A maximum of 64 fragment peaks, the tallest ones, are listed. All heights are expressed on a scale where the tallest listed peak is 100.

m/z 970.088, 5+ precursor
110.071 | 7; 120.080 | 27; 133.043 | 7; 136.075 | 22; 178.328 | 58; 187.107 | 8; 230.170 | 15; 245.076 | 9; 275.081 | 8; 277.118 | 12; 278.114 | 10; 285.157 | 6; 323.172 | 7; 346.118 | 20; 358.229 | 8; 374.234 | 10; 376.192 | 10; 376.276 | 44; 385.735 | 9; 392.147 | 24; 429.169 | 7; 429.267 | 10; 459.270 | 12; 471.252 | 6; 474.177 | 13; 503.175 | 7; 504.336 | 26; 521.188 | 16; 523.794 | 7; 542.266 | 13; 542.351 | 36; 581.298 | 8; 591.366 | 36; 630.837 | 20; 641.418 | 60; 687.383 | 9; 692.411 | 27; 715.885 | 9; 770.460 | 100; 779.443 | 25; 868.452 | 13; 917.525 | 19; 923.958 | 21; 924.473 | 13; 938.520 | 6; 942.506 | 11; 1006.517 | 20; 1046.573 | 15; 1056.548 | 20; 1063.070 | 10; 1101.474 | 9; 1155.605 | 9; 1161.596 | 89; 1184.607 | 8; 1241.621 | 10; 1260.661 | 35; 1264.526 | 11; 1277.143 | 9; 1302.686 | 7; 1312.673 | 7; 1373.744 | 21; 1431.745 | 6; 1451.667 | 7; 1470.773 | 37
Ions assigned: y1 376.276, y2 504.336, y3 591.366, y4 692.411, y5 779.443, y6 942.506, y7 1056.548, y8 1155.605, y9 1302.686, y11 1470.773, y14^2+ 868.452, y16^2+ 1006.517, y17^2+ 1063.070, y20^2+ 1241.621, y21^2+ 1277.143, y22^2+ 1312.673, b1 358.229, b2 429.267, b3 542.351, b4 641.418, b5 770.460, b6 917.525, b7 1046.573, b8 1161.596, b9 1260.661, b10 1373.744, int ED 245.076, int C[Carbamidomethyl]N 275.081, int EF 277.118, int NY 278.114, int NAV 285.157, int AC[Carbamidomethyl]N 346.118, int FED 392.147, int ADNQ 429.169, int EFED 521.188, Imm-H 110.071, Imm-F 120.080, Imm-C(cam) 133.043, Imm-Y 136.075, cleaved tag 230.170
Ranking:
- [TMT6plex]-QALVEFEDVLGAC[Carbamidomethyl]NAVNYAADNQIYIAGHPAFVNYSTSQK[TMT6plex] - 0.99
PTMs: a TMT 6/10/11-plex tag on the N-terminus, carbamidomethylation on C13 and a TMT 6/10/11-plex tag on K40; Calculated mass: 4845.4114 Da; Explained intensity: 76%; Bond coverage: 26 of 39; Protein match: Heterogeneous nuclear ribonucleoprotein L (HNRNPL, P14866); Taxon: Homo sapiens; Stretches of unproven order: G11-Y18, D21-Q23, Y25-I26, A27-H29, P30-A31

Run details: Sample organism: Homo sapiens. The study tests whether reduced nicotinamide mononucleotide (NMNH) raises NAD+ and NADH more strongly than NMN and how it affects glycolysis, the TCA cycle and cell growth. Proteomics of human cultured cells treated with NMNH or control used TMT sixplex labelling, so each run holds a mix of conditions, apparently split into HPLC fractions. Sample conditions: material: cultured cells. Digestion protease: trypsin. Note that the data were acquired on Orbitrap Fusion Lumos with HCD fragmentation.